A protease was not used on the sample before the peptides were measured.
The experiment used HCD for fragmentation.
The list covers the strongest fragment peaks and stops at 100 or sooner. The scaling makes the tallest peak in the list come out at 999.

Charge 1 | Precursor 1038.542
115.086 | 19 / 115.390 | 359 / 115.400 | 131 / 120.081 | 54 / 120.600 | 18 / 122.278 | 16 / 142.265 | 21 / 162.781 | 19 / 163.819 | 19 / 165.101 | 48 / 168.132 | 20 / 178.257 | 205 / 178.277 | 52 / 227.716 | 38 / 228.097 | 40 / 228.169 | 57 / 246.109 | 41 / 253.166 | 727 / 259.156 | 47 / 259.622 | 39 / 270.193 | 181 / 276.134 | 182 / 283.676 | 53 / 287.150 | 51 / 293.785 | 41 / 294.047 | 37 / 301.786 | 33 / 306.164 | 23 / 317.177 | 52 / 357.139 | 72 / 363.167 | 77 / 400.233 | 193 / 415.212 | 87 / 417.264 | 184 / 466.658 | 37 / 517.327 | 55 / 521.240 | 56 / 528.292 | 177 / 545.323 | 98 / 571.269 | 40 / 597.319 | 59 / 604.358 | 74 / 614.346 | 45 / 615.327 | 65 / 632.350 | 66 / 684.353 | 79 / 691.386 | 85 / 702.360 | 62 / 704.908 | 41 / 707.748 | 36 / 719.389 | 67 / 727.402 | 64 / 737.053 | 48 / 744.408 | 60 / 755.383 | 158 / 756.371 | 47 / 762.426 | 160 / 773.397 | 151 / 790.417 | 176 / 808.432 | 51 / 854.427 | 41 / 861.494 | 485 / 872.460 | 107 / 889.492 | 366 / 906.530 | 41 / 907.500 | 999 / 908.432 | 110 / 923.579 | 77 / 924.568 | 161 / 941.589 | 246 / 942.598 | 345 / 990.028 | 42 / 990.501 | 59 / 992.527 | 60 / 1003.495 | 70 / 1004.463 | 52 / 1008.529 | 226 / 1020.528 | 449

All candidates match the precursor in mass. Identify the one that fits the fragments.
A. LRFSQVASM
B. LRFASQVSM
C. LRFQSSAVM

The answer is C, LRFQSSAVM.

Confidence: very high, 99%
Fragment matches: 120.081 is F immonium, 228.097 is internal-SSA-H2O, 246.109 is internal-SSA, 270.193 is b2, 363.167 is internal-FQS, 417.264 is b3, 517.327 is a4, 528.292 is b4-NH3, 545.323 is b4, 604.358 is a5, 614.346 is b5-H2O, 615.327 is b5-NH3, 632.350 is b5, 691.386 is a6, 702.360 is b6-NH3, 719.389 is b6, 762.426 is a7, 773.397 is b7-NH3, 790.417 is b7, 861.494 is a8, 872.460 is b8-NH3, 889.492 is b8, 908.432 is y8-NH3, 1020.528 is precursor-H2O